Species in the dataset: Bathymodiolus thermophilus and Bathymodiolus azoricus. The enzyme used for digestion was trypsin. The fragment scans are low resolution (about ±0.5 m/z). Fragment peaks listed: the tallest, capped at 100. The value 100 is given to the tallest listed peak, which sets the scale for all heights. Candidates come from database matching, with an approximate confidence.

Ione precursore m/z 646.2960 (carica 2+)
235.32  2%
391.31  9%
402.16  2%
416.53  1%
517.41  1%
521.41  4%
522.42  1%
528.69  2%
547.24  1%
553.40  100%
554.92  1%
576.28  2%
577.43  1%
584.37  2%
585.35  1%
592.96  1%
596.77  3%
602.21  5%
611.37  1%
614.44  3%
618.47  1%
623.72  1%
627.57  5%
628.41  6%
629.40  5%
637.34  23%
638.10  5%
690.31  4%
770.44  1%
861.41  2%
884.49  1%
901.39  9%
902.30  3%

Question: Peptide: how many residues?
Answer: The peptide has 12 residues.

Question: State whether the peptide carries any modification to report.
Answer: Yes. To be listed: oxidation on M4 and oxidation on M11.

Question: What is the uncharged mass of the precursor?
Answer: Neutral mass: 1290.577 Da; formula: (m/z − 1.00728) × 2.

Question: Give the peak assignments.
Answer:
mz,ion
391.31,y3
553.40,y10²⁺
596.77,y11²⁺
602.21,b6
637.34,prec-H2O²⁺
690.31,y6
861.41,y8
901.39,b9
902.30,b9 13C

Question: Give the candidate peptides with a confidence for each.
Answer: VSPM(ox)GNPAMPM(ox)K
Reliability: 98%
Alternatives: none close